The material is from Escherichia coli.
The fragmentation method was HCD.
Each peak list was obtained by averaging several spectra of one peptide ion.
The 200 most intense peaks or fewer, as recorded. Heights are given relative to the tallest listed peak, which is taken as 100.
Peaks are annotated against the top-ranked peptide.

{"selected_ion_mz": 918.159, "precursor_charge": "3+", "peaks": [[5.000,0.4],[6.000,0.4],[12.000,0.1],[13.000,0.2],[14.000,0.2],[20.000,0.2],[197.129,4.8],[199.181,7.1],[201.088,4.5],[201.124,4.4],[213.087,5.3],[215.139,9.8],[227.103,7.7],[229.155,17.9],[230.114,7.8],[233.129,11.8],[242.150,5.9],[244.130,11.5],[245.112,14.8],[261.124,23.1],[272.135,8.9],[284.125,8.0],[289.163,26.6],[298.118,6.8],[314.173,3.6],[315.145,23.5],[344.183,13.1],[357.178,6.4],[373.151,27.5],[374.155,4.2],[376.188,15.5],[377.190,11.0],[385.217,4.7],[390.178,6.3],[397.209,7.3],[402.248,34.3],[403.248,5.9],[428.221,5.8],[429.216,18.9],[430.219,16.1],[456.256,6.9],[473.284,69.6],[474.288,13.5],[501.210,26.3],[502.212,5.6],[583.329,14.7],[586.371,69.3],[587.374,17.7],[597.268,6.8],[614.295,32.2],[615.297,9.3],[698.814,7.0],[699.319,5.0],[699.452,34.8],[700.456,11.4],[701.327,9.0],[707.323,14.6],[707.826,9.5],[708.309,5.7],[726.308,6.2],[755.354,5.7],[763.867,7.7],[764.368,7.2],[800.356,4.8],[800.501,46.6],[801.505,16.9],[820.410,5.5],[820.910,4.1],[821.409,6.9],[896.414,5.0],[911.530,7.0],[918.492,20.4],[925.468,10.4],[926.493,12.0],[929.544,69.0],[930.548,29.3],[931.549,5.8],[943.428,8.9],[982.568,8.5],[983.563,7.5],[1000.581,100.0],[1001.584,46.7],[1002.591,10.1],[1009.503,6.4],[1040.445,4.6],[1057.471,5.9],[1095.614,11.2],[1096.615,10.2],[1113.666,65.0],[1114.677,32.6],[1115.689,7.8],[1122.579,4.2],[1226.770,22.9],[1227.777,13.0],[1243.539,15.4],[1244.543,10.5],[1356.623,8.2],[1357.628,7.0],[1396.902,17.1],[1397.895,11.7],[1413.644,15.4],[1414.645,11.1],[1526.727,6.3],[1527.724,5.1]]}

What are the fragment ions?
{"289.163": "y2", "402.248": "y3", "473.284": "y4", "586.371": "y5", "699.452": "y6", "800.501": "y7", "929.544": "y8", "1000.581": "y9", "1113.666": "y10", "373.151": "b3", "501.210": "b4", "614.295": "b5", "701.327": "b6", "943.428": "b8", "1057.471": "b9", "1243.539": "b11", "1356.623": "b12", "1413.644": "b13", "1526.727": "b14", "272.135": "y2-NH3", "385.217": "y3-NH3", "456.256": "y4-NH3", "911.530": "y8-H2O", "982.568": "y9-H2O", "597.268": "b5-NH3", "1040.445": "b9-NH3", "197.129": "int(TL-H2O)", "201.088": "int(AE)", "201.124": "int(LS)", "215.139": "int(TL)", "242.150": "int(QL)", "314.173": "int(LAE)", "315.145": "int(WQ)", "344.183": "int(ETL)", "357.178": "int(GEIG)", "374.155": "b3 iso1", "403.248": "y3 iso1", "474.288": "y4 iso1", "502.212": "b4 iso1", "587.374": "y5 iso1", "615.297": "b5 iso1", "700.456": "y6 iso1", "801.505": "y7 iso1", "930.548": "y8 iso1", "931.549": "y8 iso2", "983.563": "y9-H2O iso1", "1001.584": "y9 iso1", "1002.591": "y9 iso2", "1114.677": "y10 iso1", "1115.689": "y10 iso2", "1244.543": "b11 iso1", "1357.628": "b12 iso1", "1414.645": "b13 iso1", "1527.724": "b14 iso1"}

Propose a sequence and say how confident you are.
DAWQLSNQNGEIGLLLAETLIALNR
Conf.: 0.99

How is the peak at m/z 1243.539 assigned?
Ion b11 is the peak at m/z 1243.539: the first 11 residues (DAWQLSNQNGE), charge 1+.

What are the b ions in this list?
b3, b4, b5, b6, b8, b9, b11, b12, b13 and b14.

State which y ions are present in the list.
y2, y3, y4, y5, y6, y7, y8, y9 and y10.

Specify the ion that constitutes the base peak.
That peak, m/z 1000.581, is y9: the last 9 residues (AETLIALNR), charge 1+.